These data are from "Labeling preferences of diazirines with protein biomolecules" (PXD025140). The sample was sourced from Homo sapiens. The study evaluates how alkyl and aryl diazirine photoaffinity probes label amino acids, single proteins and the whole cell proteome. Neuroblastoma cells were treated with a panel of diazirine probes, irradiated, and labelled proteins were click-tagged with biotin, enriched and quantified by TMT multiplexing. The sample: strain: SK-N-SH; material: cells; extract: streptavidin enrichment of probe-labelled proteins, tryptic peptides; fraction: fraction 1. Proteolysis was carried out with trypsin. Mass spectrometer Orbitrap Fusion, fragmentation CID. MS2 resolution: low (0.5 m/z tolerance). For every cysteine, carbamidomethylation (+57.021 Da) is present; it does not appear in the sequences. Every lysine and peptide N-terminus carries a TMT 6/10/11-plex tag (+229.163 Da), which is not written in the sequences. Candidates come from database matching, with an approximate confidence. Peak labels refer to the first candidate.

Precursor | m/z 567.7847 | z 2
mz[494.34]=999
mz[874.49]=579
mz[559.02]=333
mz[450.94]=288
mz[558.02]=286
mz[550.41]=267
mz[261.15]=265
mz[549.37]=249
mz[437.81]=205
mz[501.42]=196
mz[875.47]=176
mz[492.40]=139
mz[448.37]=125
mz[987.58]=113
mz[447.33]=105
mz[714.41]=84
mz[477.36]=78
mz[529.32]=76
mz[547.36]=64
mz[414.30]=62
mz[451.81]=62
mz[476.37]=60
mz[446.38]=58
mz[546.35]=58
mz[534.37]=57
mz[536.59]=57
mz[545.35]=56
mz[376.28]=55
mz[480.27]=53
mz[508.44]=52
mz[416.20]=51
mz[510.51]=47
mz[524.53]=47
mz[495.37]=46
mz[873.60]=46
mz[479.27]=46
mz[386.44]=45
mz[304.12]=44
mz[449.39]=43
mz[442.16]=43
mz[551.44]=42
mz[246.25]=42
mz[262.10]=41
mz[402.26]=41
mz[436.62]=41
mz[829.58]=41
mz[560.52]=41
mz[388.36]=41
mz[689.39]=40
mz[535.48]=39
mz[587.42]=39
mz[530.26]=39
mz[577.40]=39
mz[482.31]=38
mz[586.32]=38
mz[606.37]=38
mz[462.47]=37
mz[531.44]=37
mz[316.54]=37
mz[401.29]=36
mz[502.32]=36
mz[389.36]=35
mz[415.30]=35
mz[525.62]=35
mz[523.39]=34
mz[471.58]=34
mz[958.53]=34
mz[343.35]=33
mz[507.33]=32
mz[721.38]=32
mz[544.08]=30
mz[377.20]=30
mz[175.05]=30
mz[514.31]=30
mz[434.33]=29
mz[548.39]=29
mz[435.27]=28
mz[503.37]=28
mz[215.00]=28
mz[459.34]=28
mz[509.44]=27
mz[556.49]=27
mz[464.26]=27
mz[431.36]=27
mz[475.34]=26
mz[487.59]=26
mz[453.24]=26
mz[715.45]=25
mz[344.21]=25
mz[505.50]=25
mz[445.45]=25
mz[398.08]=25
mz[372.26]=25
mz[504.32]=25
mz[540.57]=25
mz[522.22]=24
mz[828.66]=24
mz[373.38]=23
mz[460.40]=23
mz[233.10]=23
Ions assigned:
y2 +LE	261.15
y5 +CGQ	606.37
y6 +D	721.38
b1 +I	343.35
b2 +A	414.30
b3 +D	529.32
b4 +C	689.39
b6 +GQ	874.49
b7 +L	987.58
a3	501.42
prec-H2O++	559.02
b6 M+1	875.47
Top candidate: IADCGQLE
Reliability: very strong, 99%
Mods: only the fixed ones | Precursor mass error: -3.6 ppm | Matched intensity: 25% | Cleavages seen: 6 of 7 | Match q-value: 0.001 | Source protein: Peptidyl-prolyl cis-trans isomerase A (PPIA, P62937) | Protein positions: 158-165 | Organism: Homo sapiens | Peptide ends: one end was not made by the enzyme